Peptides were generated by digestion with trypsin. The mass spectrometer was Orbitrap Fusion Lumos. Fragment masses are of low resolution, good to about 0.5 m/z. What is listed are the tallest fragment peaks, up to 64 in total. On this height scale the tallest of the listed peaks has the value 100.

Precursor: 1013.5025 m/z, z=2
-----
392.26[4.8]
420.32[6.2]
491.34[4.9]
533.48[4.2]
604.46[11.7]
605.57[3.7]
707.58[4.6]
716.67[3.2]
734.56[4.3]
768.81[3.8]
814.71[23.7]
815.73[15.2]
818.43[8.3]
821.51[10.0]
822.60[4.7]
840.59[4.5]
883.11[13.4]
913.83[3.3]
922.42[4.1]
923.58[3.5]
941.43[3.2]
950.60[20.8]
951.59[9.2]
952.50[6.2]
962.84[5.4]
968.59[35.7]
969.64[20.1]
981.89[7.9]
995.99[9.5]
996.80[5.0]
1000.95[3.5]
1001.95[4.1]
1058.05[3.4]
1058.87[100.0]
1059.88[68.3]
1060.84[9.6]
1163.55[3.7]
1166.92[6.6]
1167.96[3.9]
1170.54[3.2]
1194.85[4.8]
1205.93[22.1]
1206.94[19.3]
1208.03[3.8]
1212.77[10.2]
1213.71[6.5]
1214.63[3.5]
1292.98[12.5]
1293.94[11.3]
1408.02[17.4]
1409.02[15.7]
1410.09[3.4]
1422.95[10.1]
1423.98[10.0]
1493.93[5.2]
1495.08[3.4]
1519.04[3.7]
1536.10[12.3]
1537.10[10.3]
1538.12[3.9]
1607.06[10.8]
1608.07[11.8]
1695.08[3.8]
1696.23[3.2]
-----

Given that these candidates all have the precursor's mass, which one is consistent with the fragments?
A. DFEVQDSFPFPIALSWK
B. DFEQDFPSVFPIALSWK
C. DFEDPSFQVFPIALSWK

Best fit: A
How many b and y ions match? 20 for A, 11 for B and 11 for C.

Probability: 0.99
What each peak is:
  392.26 b3
  491.34 b4
  533.48 y4
  604.46 y5
  605.57 y5 isotope
  716.67 b6-H2O
  734.56 b6
  768.81 y13++
  814.71 y7
  815.73 y7 isotope
  818.43 y14++
  821.51 b7
  822.60 b7 isotope
  950.60 b8-H2O
  968.59 b8
  969.64 b8 isotope
  1058.87 y9
  1059.88 y9 isotope
  1194.85 b10-H2O
  1205.93 y10
  1206.94 y10 isotope
  1212.77 b10
  1213.71 b10 isotope
  1292.98 y11
  1293.94 y11 isotope
  1408.02 y12
  1409.02 y12 isotope
  1422.95 b12
  1423.98 b12 isotope
  1493.93 b13
  1495.08 b13 isotope
  1519.04 y13-NH3
  1536.10 y13
  1537.10 y13 isotope
  1607.06 b14
  1608.07 b14 isotope